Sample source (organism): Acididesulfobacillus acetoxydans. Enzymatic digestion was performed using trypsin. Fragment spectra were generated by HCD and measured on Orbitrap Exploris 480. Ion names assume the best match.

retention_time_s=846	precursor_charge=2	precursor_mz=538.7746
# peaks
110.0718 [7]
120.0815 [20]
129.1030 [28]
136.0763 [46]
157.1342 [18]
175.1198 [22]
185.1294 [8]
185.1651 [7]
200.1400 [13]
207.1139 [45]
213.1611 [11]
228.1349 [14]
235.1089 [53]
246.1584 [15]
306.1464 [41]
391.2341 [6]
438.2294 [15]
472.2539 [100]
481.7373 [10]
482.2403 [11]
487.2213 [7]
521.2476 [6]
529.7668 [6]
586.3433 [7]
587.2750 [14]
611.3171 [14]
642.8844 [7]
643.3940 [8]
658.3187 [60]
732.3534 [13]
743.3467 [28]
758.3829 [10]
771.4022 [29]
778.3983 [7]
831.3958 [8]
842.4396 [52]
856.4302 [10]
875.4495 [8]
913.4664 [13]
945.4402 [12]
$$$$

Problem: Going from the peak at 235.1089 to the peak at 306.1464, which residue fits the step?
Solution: Between the peaks lies a gap of 71.0375, matching alanine (A), for which the residue mass is 71.0371.

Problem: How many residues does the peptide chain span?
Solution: 10 residues in total.

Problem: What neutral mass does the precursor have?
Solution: 1075.535 Da, obtained as 2 × (m/z − 1.00728).

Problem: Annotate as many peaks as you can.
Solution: y1 +R = 175.1198, y2 +A = 246.1584, y4 +PE = 472.2539, y5 +D = 587.2750, y6 +A = 658.3187, y7 +I = 771.4022, y8 +A = 842.4396, b2 +YA = 235.1089, b3 +A = 306.1464, b8 = 831.3958, a2 = 207.1139, prec-H2O^2 = 529.7668, int. AI-CO = 157.1342, int. AI = 185.1294, immonium Y = 136.0763

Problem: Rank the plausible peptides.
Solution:
- YAAIADPEAR | very strong, 99%

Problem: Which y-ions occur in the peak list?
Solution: y1, y2, y4, y5, y6, y7 and y8.